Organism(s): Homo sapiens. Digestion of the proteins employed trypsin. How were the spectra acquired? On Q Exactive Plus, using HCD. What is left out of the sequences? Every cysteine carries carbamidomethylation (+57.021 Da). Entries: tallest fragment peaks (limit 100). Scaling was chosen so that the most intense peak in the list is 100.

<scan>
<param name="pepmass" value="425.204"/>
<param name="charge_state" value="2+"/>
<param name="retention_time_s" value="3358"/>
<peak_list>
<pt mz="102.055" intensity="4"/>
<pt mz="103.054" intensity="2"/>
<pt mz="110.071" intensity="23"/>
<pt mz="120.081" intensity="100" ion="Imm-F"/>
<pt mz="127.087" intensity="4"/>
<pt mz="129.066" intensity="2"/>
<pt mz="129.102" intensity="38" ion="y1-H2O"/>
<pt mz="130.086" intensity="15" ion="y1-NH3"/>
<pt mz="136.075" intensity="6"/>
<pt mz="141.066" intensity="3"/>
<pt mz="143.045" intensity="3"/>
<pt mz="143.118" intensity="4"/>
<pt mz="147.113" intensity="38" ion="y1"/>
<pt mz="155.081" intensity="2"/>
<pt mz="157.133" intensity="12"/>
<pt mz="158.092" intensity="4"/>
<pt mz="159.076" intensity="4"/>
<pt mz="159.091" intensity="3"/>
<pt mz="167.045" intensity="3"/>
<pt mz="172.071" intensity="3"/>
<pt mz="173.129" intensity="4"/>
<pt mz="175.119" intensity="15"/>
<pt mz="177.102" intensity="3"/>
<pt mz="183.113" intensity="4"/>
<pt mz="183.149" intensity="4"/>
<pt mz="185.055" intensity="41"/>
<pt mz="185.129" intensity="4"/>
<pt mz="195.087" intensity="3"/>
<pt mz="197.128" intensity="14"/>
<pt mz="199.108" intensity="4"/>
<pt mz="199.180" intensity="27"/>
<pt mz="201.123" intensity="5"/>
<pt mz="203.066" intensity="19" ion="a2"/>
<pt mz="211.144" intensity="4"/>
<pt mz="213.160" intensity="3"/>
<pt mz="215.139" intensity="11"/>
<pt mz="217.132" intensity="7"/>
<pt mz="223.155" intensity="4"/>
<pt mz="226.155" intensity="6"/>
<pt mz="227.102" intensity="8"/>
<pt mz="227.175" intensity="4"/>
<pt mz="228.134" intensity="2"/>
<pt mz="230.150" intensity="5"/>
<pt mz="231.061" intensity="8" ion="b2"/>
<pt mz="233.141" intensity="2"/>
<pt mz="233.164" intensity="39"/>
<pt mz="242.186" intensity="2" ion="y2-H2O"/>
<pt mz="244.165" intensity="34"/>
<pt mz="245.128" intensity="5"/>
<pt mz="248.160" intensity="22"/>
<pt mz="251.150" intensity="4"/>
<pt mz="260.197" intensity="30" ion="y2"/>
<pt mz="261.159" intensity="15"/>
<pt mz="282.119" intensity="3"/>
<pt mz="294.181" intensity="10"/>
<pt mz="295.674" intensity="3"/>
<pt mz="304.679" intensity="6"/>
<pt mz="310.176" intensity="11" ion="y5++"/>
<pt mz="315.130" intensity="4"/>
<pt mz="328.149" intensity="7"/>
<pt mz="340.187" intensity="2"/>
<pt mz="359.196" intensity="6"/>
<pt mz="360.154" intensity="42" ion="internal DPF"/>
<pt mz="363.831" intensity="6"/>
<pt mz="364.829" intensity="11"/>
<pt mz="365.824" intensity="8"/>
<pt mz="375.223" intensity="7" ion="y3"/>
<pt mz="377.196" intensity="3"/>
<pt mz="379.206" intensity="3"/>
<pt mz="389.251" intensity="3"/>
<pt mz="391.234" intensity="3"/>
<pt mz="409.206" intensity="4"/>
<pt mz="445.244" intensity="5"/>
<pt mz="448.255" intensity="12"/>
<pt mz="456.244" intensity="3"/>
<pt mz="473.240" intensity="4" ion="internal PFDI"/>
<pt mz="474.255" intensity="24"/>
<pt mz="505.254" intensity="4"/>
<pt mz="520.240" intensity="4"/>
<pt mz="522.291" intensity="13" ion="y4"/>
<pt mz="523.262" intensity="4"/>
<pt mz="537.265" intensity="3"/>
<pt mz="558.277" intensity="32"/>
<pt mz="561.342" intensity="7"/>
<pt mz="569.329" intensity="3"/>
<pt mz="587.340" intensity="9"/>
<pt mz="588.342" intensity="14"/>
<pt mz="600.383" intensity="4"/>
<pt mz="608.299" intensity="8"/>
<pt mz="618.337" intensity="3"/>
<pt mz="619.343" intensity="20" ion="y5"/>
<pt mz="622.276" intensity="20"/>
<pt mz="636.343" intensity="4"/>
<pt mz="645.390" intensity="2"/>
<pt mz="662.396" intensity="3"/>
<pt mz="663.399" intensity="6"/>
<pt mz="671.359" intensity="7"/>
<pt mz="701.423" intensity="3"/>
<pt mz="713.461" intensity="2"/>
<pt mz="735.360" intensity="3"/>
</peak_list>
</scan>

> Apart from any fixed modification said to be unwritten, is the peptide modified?
No, there is none to report.

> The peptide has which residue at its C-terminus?
Lysine, written K.

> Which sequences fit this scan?
DDPFDIK - 0.95

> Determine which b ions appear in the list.
b2.

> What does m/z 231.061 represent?
m/z 231.061 represents b2, namely the first 2 residues (DD), charge 1+.

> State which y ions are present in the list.
y1, y2, y3, y4 and y5.

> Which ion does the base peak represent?
The signal at m/z 120.081 is annotated Imm-F: the immonium ion of phenylalanine.